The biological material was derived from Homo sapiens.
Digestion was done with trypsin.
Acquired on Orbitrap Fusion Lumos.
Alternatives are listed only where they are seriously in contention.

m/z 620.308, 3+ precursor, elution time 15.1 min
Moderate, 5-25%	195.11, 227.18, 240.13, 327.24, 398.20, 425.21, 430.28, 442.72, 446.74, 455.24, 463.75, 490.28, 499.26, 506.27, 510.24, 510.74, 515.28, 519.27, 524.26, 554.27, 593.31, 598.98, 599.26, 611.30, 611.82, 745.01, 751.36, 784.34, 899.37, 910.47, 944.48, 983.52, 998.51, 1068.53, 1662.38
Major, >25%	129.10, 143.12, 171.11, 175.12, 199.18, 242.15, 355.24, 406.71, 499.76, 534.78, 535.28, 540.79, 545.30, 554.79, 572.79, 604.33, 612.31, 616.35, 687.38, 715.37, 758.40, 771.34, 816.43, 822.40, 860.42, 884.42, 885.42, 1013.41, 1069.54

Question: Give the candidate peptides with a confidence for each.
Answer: KEEKAEPPQAM[+15.9949]NALMR (prob. 0.99)

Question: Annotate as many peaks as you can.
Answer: y1 at 175.12, y4 at 490.28, y5 at 604.33, y6 at 751.36, y7 at 822.40, y9²⁺ at 524.26, y10²⁺ at 572.79, b4 at 515.28, b6 at 715.37, b7²⁺ at 406.71, b8²⁺ at 455.24, b9²⁺ at 519.27, b10²⁺ at 554.79, y7-CH4SO at 758.40, y10-CH4SO²⁺ at 540.79, b2-H2O at 240.13, b7-NH3²⁺ at 398.20, b8-NH3²⁺ at 446.74, prec-CH4SO³⁺ at 598.98

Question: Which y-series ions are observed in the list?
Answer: y1, y4, y5, y6, y7, y9 and y10.

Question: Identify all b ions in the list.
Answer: b4, b6, b7, b8, b9 and b10.

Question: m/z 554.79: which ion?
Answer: The ion b10²⁺ gives the peak at m/z 554.79; it corresponds to the first 10 residues (KEEKAEPPQA), charge 2+.

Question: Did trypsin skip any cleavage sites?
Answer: The missed-cleavage count is 2, with no cut after K1 and K4.